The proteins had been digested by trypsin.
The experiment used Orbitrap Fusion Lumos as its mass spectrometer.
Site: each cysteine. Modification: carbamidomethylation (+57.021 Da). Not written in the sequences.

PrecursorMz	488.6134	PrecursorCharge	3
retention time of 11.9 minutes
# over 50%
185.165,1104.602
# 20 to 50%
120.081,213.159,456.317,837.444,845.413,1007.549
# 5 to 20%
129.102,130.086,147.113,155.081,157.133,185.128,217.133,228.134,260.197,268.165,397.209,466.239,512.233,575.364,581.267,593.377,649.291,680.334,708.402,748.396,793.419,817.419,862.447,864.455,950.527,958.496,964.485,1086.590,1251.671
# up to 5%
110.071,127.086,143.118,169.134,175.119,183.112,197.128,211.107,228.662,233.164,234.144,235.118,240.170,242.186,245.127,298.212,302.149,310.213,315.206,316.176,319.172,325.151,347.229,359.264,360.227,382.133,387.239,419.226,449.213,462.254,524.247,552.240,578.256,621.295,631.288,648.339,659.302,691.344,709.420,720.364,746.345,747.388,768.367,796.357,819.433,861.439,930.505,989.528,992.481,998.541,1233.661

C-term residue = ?
Lysine (K)

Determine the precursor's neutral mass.
1462.818 Da, the result of (m/z minus 1.00728) times 3.

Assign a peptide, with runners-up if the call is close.
VLFPGIEDHPVLK
Reliability: secure

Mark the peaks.
1104.602,y10
185.165,a2
1007.549,y9
213.159,b2
120.081,F immonium
456.317,y4
837.444,y7
649.291,internal PGIEDH
260.197,y2
593.377,y5
1251.671,y11
155.081,internal PG
950.527,y8
147.113,y1
512.233,internal PGIED
217.133,internal FP-CO
129.102,y1-H2O
708.402,y6
1086.590,y10-H2O
397.209,internal PGIE
268.165,internal PGI
130.086,y1-NH3
302.149,internal FPG
819.433,y7-H2O
245.127,internal FP
197.128,internal PV
359.264,y3
310.213,internal PVL
169.134,internal PV-CO
242.186,y2-H2O
127.086,internal PG-CO
110.071,H immonium
1233.661,y11-H2O
228.662,y4^2
449.213,internal DHPV
360.227,b3
382.133,internal EDH
235.118,internal HP
419.226,y7^2